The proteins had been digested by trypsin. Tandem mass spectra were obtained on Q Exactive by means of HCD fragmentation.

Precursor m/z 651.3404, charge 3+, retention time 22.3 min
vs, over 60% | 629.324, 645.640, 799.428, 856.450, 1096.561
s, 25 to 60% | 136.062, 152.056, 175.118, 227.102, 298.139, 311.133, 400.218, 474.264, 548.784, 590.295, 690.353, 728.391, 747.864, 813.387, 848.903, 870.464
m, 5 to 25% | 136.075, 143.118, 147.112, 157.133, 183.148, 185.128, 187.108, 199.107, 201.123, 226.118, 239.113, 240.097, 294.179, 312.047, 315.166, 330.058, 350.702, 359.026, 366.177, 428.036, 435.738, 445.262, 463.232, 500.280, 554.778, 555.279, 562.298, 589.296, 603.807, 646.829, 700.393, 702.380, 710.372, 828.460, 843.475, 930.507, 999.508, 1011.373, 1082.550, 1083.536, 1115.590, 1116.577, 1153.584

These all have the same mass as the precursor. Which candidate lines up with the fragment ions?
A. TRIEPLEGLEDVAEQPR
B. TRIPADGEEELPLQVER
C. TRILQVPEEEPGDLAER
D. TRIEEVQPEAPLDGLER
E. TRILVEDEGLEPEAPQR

D; TRIEEVQPEAPLDGLER.

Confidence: 0.99
Fragment assignments:
  175.118 y1
  474.264 y4
  589.296 y5
  702.380 y6
  799.428 y7
  400.218 y7++
  870.464 y8
  435.738 y8++
  999.508 y9
  1096.561 y10
  548.784 y10++
  500.280 b4
  629.324 b5
  315.166 b5++
  728.391 b6
  856.450 b7
  1082.550 b9
  1153.584 b10
  603.807 y11-H2O++
  700.393 a6
  828.460 a7
  199.107 internal-PE-CO
  226.118 internal-QP
  227.102 internal-PE
  298.139 internal-PEA